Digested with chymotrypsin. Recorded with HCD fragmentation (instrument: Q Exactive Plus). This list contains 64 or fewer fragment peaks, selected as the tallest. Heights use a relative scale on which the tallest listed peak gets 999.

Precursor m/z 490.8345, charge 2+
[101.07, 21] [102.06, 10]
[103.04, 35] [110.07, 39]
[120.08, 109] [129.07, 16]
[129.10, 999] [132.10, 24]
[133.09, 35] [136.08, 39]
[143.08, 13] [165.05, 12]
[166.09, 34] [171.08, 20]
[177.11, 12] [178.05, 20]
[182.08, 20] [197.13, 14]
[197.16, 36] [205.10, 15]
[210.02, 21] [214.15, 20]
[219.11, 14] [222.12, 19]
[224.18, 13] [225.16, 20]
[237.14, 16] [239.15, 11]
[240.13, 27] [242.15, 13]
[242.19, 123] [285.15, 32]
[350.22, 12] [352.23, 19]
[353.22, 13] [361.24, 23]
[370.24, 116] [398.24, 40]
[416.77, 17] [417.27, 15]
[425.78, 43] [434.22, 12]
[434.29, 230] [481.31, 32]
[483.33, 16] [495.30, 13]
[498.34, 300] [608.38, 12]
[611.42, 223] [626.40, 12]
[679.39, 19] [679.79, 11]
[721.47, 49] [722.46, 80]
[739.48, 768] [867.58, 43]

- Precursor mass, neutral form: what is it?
  The calculation (m/z − 1.00728) × 2 returns 979.654 Da.

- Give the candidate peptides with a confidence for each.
  IKQIPRIL [99%]

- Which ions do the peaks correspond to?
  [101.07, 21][imm(Q)] [102.06, 10][unknown]
[103.04, 35][unknown] [110.07, 39][unknown]
[120.08, 109][unknown] [129.07, 16][unknown]
[129.10, 999][unknown] [132.10, 24][y1]
[133.09, 35][unknown] [136.08, 39][unknown]
[143.08, 13][unknown] [165.05, 12][unknown]
[166.09, 34][unknown] [171.08, 20][unknown]
[177.11, 12][unknown] [178.05, 20][unknown]
[182.08, 20][unknown] [197.13, 14][unknown]
[197.16, 36][unknown] [205.10, 15][unknown]
[210.02, 21][unknown] [214.15, 20][internal QI-28]
[219.11, 14][unknown] [222.12, 19][unknown]
[224.18, 13][b2-18] [225.16, 20][b2-17]
[237.14, 16][unknown] [239.15, 11][unknown]
[240.13, 27][unknown] [242.15, 13][internal QI]
[242.19, 123][b2] [285.15, 32][unknown]
[350.22, 12][unknown] [352.23, 19][b3-18]
[353.22, 13][b3-17] [361.24, 23][unknown]
[370.24, 116][b3] [398.24, 40][unknown]
[416.77, 17][b7-17^2] [417.27, 15][unknown]
[425.78, 43][y7-17^2] [434.22, 12][unknown]
[434.29, 230][y7^2] [481.31, 32][y4-17]
[483.33, 16][b4] [495.30, 13][internal QIPR]
[498.34, 300][y4] [608.38, 12][unknown]
[611.42, 223][y5] [626.40, 12][unknown]
[679.39, 19][unknown] [679.79, 11][unknown]
[721.47, 49][unknown] [722.46, 80][y6-17]
[739.48, 768][y6] [867.58, 43][y7]